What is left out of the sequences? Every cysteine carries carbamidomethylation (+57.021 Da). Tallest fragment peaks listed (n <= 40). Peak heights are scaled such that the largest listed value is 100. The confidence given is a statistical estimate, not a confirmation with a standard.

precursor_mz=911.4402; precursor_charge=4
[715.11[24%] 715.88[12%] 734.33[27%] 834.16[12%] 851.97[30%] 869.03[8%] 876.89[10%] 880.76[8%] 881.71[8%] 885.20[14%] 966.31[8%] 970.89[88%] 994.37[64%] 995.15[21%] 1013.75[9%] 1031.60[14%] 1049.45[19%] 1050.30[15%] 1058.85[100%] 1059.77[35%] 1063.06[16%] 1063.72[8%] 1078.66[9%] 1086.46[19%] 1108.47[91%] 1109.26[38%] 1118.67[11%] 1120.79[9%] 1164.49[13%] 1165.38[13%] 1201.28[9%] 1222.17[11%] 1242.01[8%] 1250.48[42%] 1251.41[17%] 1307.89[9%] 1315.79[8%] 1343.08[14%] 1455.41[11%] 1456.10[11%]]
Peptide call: PGMTAFEPEALGNLVEGLDFHRFYFENLWSR [90%]
Modifications: none
Formula: C169H240N42O47S
Calculated monoisotopic mass: 3641.7402 Da
Bonds covered: 9 of 30
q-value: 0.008
Peak labels: 1058.85 y(16)++ | 1108.47 y(17)++ | 994.37 y(15)++ | 1250.48 y(20)++ | 734.33 b(7) | 1086.46 y(27)+++ | 1031.60 b(10) | 1164.49 y(18)++ | 1455.41 y(24)++ | 1013.75 y(25)+++ | 1315.79 b(13)

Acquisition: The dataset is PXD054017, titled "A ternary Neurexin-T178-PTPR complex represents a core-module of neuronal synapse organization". The study's record names Mus musculus and Rattus norvegicus. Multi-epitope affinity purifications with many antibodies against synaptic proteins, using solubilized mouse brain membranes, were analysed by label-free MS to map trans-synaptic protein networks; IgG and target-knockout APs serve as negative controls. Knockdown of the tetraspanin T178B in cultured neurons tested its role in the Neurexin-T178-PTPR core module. The sample: material: brain membrane fraction; treatment: affinity purification with anti-RTN4R; method: Orbitrap Elite, CID top10. Digestion protease: trypsin. Fragment masses are of low resolution, good to about 0.5 m/z.